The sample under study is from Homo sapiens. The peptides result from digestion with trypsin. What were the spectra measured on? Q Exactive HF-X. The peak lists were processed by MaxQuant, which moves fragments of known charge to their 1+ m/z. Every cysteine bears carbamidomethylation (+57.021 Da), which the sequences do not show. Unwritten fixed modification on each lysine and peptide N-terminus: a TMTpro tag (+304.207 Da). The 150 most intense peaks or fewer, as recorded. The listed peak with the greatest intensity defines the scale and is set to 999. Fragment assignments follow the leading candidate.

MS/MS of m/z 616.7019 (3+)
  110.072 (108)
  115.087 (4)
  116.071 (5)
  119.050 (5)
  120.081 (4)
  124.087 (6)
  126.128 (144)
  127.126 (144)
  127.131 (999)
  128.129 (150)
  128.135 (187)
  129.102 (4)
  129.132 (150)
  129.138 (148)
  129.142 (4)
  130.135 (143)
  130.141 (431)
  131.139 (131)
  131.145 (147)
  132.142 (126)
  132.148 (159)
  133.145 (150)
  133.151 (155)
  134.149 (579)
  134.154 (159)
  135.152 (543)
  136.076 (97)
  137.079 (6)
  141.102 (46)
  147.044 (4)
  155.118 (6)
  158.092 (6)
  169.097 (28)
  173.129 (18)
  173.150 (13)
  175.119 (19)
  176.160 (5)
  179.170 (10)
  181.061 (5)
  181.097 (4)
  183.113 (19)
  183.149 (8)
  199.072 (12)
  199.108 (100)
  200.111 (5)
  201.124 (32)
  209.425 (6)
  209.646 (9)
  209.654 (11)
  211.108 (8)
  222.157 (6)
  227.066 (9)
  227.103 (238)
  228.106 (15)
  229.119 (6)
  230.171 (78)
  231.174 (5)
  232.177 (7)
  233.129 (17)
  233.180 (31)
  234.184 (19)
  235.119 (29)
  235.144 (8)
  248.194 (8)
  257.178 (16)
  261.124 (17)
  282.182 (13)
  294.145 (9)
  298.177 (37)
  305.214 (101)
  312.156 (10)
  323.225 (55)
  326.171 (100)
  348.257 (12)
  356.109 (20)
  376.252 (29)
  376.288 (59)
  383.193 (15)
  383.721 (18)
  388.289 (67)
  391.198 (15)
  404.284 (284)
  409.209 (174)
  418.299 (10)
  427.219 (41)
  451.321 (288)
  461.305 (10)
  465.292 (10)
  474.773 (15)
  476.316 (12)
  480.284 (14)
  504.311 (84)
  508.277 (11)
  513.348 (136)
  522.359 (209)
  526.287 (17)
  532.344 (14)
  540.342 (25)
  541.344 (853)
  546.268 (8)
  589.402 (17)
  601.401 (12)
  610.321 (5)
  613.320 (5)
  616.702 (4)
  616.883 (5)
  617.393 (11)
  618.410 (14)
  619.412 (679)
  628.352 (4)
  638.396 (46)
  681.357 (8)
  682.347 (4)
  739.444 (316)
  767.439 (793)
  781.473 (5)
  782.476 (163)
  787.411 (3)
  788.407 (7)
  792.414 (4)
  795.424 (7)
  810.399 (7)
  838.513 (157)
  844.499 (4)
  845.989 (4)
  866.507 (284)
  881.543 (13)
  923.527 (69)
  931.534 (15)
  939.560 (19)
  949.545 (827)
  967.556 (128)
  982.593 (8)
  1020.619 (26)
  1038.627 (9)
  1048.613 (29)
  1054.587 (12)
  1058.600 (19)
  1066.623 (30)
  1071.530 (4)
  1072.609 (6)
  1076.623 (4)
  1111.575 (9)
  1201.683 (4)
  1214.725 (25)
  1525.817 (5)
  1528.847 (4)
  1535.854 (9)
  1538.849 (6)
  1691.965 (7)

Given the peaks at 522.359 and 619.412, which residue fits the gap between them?
Gap 97.053: proline (P), residue mass 97.053.

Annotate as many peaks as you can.
- 451.321: y1
- 522.359: y2
- 619.412: y3
- 782.476: y4
- 881.543: y5
- 982.593: y6
- 404.284: b1
- 541.344: b2
- 638.396: b3
- 767.439: b4
- 866.507: b5
- 967.556: b6
- 1066.623: b7
- 601.401: y3-H2O
- 949.545: b6-H2O
- 1048.613: b7-H2O
- 376.288: a1
- 513.348: a2
- 739.444: a4
- 838.513: a5
- 939.560: a6
- 1038.627: a7
- 616.702: p+++
- 141.102: int. PA-CO
- 169.097: int. PA
- 173.129: int. VT-CO
- 183.113: int. VT-H2O
- 199.108: int. PQ(deam)-CO
- 201.124: int. VT
- 227.103: int. PQ(deam)
- 229.119: int. Q(deam)V
- 233.129: int. YP-CO
- 235.119: int. HP
- 261.124: int. YP
- 326.171: int. PQ(deam)V
- 427.219: int. PQ(deam)VT
- 526.287: int. PQ(deam)VTV
- 110.072: immonium H
- 136.076: immonium Y
- 305.214: tag ion
- 126.128: reporter ion
- 127.126: reporter ion
- 127.131: reporter ion
- 128.129: reporter ion
- 128.135: reporter ion
- 129.132: reporter ion
- 129.138: reporter ion
- 129.142: reporter ion
- 130.135: reporter ion
- 130.141: reporter ion
- 131.139: reporter ion
- 131.145: reporter ion
- 132.142: reporter ion
- 132.148: reporter ion
- 133.145: reporter ion
- 133.151: reporter ion
- 134.149: reporter ion
- 134.154: reporter ion
- 135.152: reporter ion
- 137.079: immonium Y M+1
- 200.111: int. PQ(deam)-CO M+1
- 228.106: int. PQ(deam) M+1

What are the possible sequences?
VHPQ(deam)VTVYPAK, 99%

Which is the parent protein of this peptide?
HLA class II histocompatibility antigen, DR beta 3 chain (HLA-DRB3, P79483), residues 124 to 134.

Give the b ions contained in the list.
b1, b2, b3, b4, b5, b6 and b7.

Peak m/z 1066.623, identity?
At m/z 1066.623 the ion is b7, which denotes the first 7 residues (VHPQVTV), charge 1+.

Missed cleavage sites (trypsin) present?
No missed cleavages.